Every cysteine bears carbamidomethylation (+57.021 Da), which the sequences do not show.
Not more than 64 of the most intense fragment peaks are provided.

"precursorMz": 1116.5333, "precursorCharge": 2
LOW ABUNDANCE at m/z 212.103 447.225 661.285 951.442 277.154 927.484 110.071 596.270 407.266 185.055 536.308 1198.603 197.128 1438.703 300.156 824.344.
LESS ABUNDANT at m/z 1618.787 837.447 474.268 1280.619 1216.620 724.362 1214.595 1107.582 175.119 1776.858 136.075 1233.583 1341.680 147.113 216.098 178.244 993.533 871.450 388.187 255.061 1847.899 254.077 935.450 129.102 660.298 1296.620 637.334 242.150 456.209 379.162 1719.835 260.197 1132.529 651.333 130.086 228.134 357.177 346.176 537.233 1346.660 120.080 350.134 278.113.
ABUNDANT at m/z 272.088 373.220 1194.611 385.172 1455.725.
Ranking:
1. [-17.0265]-QYLQQM[+15.9949]NIDTAYIDEFIK	0.90
Mods: cyclisation to pyroglutamate on the N-terminus and oxidation on M6; Molecular formula: C101H150N22O33S; Measured neutral mass: 2231.052 Da; Order taken from the database: Q1-L3, Q4-I8, D9-A11, Y12-I13
Ions assigned:
147.113 y1+
260.197 y2+
407.266 y3+
536.308 y4+
651.333 y5+
927.484 y7+
1214.595 y10+
388.187 b3+
129.102 y1-H2O+
130.086 y1-NH3+
120.080 imm F
136.075 imm Y
Likely interfering peptide: LEGTPQM[+15.9949]LITSLDFSSYTGR/2 at m/z 1116.54, with y1+ 175.119, b3+ 300.156, y10+ 1132.529, y11+ 1233.583, y12+ 1346.660

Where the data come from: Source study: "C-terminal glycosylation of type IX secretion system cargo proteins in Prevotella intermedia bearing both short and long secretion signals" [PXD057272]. Taxonomy: Prevotella intermedia ATCC 25611 = DSM 20706. Protease used: trypsin. These spectra were measured on Orbitrap Fusion Lumos.